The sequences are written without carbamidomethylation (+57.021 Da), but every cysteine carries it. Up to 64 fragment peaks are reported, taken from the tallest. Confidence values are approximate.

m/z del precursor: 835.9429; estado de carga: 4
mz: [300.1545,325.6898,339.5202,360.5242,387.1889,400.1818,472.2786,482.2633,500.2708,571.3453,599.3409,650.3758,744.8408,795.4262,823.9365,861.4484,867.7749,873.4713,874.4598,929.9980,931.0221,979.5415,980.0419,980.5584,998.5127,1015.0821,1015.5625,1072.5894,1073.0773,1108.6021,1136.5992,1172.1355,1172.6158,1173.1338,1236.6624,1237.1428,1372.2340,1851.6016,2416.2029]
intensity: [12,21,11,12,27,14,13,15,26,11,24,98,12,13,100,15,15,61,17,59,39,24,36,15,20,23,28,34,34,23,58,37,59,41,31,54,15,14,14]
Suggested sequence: SLADLVAAQEAGADAVLVGESLLREPDPGHALR
Assignment confidence: 0.90
Modified residues: none
Theoretical neutral mass: 3339.7423 Da
Mass error: +0.1 ppm
Backbone bonds with an ion: 14 of 32
Organism: Myxococcus xanthus
Measured neutral mass: 3339.742 Da
Order taken from the database: S1-D4, A7-Q9, G12-A13, E20-D27, P28-R33
Fragment ions: 300.1545 is LAD internal, 325.6898 is y6(2+), 387.1889 is b4, 400.1818 is AAQE internal, 472.2786 is a5, 482.2633 is b5-H2O, 500.2708 is b5, 571.3453 is a6, 599.3409 is b6, 650.3758 is y6, 795.4262 is y14(2+), 823.9365 is y15(2+), 873.4713 is y16(2+), 929.9980 is y17(2+), 979.5415 is y18(2+), 980.0419 is y18(2+) M+1, 998.5127 is b10, 1015.0821 is y19(2+), 1072.5894 is y20(2+), 1136.5992 is y22(2+), 1172.1355 is y23(2+), 1236.6624 is y24(2+)

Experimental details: Material from Myxococcus xanthus was analysed. The sample: material: cells; treatment: biotin 100 µM and cephalexin 35 µg/ml; time: 4 h; medium: 1% CTT liquid medium; extract: streptavidin enrichment of biotinylated proteins, on-bead tryptic digest. Proteolysis: trypsin. Fragment spectra were generated by HCD and measured on Orbitrap Exploris 480.